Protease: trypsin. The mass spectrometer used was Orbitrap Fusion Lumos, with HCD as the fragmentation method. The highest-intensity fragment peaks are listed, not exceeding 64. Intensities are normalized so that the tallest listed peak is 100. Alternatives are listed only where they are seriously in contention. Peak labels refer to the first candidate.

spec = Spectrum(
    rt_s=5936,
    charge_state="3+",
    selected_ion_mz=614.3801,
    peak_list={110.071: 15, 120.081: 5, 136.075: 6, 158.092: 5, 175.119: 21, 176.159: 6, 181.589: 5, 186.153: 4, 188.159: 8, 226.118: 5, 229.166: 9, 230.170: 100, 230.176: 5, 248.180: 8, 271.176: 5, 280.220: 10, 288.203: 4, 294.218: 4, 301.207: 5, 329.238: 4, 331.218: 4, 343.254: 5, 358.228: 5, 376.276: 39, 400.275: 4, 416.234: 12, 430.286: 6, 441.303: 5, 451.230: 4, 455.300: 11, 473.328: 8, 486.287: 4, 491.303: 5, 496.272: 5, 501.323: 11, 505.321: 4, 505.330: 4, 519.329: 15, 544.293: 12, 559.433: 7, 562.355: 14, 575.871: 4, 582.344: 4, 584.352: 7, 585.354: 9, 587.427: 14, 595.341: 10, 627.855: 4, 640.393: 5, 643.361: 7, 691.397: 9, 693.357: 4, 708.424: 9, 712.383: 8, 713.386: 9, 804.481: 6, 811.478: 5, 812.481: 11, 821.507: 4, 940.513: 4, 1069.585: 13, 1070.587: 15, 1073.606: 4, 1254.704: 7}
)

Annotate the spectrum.
376.28 (y1 +K(+229.16)) | 562.36 (y2 +W) | 691.40 (y3 +E) | 804.48 (y4 +L) | 1254.70 (y8) | 627.86 (y8^2) | 587.43 (b1 +(+229.16)-K(+229.16)) | 294.22 (b1^2) | 455.30 (b4^2 +PPQ) | 519.33 (b5^2 +Q) | 575.87 (b6^2 +L) | 640.39 (b7^2 +E) | 559.43 (a1) | 451.23 (internal-PPQQ) | 693.36 (internal-PPQQLE) | 230.17 (tag ion)

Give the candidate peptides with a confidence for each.
- (+229.16)-K(+229.16)PPQQLEWK(+229.16) (0.99)

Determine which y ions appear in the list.
y1, y2, y3, y4 and y8.

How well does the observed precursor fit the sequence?
We calculate m/z 614.3799, so the error is +0.3 ppm.